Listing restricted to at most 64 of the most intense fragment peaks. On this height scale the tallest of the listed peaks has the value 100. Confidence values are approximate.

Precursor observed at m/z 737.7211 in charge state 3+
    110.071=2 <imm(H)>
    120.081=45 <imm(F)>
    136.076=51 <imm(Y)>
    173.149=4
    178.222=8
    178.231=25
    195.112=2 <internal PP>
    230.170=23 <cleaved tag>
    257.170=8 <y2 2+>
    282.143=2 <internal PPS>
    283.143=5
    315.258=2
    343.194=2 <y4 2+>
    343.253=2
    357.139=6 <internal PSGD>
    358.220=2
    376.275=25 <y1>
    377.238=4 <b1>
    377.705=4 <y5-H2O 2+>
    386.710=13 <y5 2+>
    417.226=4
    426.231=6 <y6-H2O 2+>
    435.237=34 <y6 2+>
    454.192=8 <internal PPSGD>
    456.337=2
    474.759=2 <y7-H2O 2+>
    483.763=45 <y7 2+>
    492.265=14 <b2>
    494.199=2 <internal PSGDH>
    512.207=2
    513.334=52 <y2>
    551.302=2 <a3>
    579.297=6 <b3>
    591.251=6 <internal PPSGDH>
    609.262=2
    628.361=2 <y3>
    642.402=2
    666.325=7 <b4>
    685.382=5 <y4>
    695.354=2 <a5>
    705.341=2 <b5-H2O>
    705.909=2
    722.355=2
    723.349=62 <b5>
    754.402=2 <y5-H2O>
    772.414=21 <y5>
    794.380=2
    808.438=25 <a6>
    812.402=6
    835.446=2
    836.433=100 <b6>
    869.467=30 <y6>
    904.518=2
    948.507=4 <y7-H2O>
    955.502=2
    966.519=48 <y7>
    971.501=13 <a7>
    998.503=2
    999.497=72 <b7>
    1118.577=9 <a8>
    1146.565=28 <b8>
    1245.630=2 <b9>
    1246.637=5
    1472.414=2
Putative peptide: [TMT6plex]-FDSSGIYFVPPSGDHK[TMT6plex]
Probability: 0.99
Mods: a TMT 6/10/11-plex tag on the N-terminus and a TMT 6/10/11-plex tag on K16 | Formula: C97[13C]8H153N21[15N]2O29 | Theoretical neutral mass: 2210.1414 Da | Share of listed intensity explained: 90% | From protein: Dynein axonemal heavy chain 7 (Dnah7, Q63170) | Residues: 3708-3723 | Protein's organism: Rattus norvegicus | Precursor neutral mass: 2210.141 Da | Stretches of unproven order: none

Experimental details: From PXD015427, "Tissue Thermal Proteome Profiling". organism=Rattus norvegicus. Heated tissue or blood lysates processed with modified SP3, trypsin digestion, TMT10 labelling; shotgun LC-MS/MS on Q Exactive and Orbitrap Fusion Lumos. Protein cleavage by trypsin. The spectra were recorded with HCD fragmentation.